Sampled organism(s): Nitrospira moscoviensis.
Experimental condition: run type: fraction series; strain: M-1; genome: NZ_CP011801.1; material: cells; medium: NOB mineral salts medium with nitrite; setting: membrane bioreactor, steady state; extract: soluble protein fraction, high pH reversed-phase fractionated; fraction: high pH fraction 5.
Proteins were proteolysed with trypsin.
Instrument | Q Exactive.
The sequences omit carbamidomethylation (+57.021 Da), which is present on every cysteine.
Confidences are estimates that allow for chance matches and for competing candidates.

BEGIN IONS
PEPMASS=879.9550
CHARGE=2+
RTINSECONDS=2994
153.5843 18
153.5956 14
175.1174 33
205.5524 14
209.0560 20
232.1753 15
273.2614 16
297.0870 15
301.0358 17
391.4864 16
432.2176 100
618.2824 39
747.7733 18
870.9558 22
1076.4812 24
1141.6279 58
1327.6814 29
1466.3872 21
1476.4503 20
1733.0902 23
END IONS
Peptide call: VTIVGGRPVFDAN(+0.98)GAER, high
Molecular formula: C76H123N23O25 | Share of listed intensity explained: 57% | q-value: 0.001 | Protein match: Dihydroorotase (pyrC, A0A0K2GFT9) | Residues: 412-428 | Species: Nitrospira moscoviensis | Neutral mass: 1757.895 Da | Order not shown by the fragments: V1-R7, P8-D11, A12-N13, G14-E16
Labelled peaks:
432.2176 y4
1141.6279 b11
618.2824 y6
175.1174 y1
1327.6814 b13
1076.4812 y10
870.9558 p-H2O++